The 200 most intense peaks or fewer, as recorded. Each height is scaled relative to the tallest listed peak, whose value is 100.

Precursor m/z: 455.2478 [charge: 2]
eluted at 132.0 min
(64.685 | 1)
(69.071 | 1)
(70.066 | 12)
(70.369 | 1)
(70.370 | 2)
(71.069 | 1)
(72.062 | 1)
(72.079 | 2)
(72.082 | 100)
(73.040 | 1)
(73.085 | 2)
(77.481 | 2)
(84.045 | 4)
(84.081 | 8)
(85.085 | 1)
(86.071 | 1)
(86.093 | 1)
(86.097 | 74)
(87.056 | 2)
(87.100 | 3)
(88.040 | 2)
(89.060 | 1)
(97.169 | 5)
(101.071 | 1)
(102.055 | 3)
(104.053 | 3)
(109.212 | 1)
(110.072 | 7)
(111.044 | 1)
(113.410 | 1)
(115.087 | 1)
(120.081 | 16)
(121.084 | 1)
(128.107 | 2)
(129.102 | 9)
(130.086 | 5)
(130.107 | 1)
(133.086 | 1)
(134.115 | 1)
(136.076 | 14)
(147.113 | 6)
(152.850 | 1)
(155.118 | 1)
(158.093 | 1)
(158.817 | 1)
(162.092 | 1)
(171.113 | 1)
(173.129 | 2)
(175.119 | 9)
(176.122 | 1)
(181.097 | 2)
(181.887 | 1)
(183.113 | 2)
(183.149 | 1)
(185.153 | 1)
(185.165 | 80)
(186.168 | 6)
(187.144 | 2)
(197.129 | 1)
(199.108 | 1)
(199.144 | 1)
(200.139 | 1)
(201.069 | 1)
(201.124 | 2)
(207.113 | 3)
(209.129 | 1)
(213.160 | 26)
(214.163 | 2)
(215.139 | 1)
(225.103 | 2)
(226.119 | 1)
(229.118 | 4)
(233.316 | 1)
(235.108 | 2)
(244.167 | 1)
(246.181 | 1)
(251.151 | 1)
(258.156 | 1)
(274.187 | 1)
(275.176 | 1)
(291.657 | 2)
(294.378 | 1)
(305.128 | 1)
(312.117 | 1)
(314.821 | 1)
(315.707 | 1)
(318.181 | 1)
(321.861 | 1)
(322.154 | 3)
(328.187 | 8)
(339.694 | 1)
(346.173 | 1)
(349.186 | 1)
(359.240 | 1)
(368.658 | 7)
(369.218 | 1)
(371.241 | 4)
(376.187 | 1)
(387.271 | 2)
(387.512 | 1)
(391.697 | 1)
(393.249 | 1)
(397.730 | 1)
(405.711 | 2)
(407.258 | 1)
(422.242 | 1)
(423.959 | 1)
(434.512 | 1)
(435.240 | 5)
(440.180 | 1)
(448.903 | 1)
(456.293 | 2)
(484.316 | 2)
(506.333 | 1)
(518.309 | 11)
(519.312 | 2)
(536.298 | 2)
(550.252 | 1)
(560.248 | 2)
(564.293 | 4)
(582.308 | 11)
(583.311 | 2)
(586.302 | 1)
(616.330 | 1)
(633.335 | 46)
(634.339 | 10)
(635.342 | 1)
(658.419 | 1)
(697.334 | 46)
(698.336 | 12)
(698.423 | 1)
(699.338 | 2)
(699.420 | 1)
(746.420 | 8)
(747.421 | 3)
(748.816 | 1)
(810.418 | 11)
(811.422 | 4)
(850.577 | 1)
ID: VLDFLM(ox)R
How sure: 0.99
Next best: none in contention
Mods: oxidation on M6 | Monoisotopic mass: 908.4790 Da | Intensity explained: 74% | Bond coverage: 6 of 6 | Protein: Structural maintenance of chromosomes protein (glu, Q9U6I2) | Taxon: Drosophila melanogaster | Measured neutral mass: 908.481 Da | Order not fixed by the main ion series: none
Explained peaks:
  175.12 y1
  322.15 y2
  435.24 y3
  582.31 y4
  291.66 y4++
  697.33 y5
  810.42 y6
  405.71 y6++
  213.16 b2
  328.19 b3
  158.09 y1-NH3
  258.16 y2-CH4SO
  305.13 y2-NH3
  371.24 y3-CH4SO
  518.31 y4-CH4SO
  564.29 y4-H2O
  633.34 y5-CH4SO
  746.42 y6-CH4SO
  185.17 a2
  201.12 int. LD-CO
  229.12 int. LD
  376.19 int. LDF
  72.08 imm. V
  86.10 imm. L/I
  88.04 imm. D
  104.05 imm. M
  120.08 imm. F
  73.09 imm. V isotope
  87.10 imm. L/I isotope
  121.08 imm. F isotope
  176.12 y1 isotope
  186.17 a2 isotope
  214.16 b2 isotope
  519.31 y4-CH4SO isotope
  583.31 y4 isotope
  634.34 y5-CH4SO isotope
  635.34 y5-CH4SO 2nd isotope
  698.34 y5 isotope
  699.34 y5 2nd isotope
  747.42 y6-CH4SO isotope
  811.42 y6 isotope

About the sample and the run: This sample is of Drosophila melanogaster origin. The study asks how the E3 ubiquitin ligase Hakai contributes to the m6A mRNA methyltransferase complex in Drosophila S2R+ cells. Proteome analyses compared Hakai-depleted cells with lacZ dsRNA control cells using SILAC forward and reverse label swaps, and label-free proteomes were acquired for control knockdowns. Sample details: strain: S2R+; material: cells; genotype: control knockdown (lacZ dsRNA). Enzyme: trypsin. Precursors were fragmented using HCD; instrument: Q Exactive Plus.